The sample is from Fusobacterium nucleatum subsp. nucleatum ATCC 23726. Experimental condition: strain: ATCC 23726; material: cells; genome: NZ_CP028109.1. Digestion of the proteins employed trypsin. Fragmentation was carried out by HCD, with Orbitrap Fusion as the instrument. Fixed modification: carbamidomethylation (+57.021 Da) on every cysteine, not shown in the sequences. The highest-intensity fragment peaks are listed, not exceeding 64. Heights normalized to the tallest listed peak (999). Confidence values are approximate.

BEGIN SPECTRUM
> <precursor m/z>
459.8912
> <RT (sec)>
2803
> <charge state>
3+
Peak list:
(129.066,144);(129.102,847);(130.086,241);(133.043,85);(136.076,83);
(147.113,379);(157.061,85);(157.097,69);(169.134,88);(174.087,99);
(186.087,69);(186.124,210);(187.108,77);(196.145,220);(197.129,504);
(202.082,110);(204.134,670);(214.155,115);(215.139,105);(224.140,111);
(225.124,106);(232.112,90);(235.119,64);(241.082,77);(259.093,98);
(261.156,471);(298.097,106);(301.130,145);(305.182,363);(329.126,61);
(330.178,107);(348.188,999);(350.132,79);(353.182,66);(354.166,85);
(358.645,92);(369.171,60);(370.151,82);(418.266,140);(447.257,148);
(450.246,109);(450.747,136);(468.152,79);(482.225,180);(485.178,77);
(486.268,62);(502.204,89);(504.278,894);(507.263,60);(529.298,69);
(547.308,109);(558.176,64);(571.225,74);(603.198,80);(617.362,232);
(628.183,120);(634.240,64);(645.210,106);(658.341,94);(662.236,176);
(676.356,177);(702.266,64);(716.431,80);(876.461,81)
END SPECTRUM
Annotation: {"y1": 147.113, "y2": 204.134, "y3": 261.156, "y4": 348.188, "y5": 447.257, "y6": 504.278, "y7": 617.362, "y8": 716.431, "y9": 876.461, "y10^2+": 507.263, "b2": 202.082, "b4": 502.204, "b5": 662.236, "y1-H2O": 129.102, "y1-NH3": 130.086, "y2-H2O": 186.124, "y2-NH3": 187.108, "y4-H2O": 330.178, "y6-H2O": 486.268, "b4-NH3": 485.178, "b5-NH3": 645.210, "a2": 174.087, "a5": 634.240, "internal-GV": 157.097, "internal-HC": 298.097, "internal-YH": 301.130, "imm(C(cam))": 133.043, "imm(Y)": 136.076}
Proposed peptide: NSYHCVIGVSGGK, probability 99%
Modified residues: only the fixed ones; Molecular formula: C58H92N18O19S; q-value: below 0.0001; Protein: N-acetyl sugar amidotransferase (HMPREF0397_1941, D5RFF6); Protein's organism: Fusobacterium nucleatum